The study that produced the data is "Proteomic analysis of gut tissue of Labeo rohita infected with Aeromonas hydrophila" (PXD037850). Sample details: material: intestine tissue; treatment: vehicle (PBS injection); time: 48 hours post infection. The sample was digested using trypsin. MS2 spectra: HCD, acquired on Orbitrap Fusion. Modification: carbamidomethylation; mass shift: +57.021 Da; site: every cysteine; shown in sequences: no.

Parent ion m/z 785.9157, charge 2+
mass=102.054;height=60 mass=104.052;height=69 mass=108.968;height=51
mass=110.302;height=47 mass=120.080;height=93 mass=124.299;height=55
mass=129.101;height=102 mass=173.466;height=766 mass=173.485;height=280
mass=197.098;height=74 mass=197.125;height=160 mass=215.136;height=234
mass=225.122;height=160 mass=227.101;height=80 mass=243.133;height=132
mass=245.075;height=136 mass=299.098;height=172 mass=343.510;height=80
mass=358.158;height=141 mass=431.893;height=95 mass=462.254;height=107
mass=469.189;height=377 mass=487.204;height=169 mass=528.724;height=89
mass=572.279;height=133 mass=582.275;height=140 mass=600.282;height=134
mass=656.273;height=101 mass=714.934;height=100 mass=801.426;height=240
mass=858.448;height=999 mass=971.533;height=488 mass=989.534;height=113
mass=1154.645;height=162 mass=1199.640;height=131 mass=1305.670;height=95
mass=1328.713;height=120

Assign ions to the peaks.
462.25,y4+
801.43,y7+ +PLE
858.45,y8+ +G
971.53,y9+ +L
1199.64,y11+ +DL
243.13,b2+ +EL
487.20,b4+ +ED
600.28,b5+ +L
129.10,y1-H2O+
225.12,b2-H2O+
469.19,b4-H2O+
582.28,b5-H2O+
102.05,a1+
215.14,a2+
245.08,int ED
358.16,int LED

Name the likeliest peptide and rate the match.
ELEDLLGPLEESVK
Conf.: near certain

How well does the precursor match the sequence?
The error is +2.0 ppm, given a calculated m/z of 785.9142.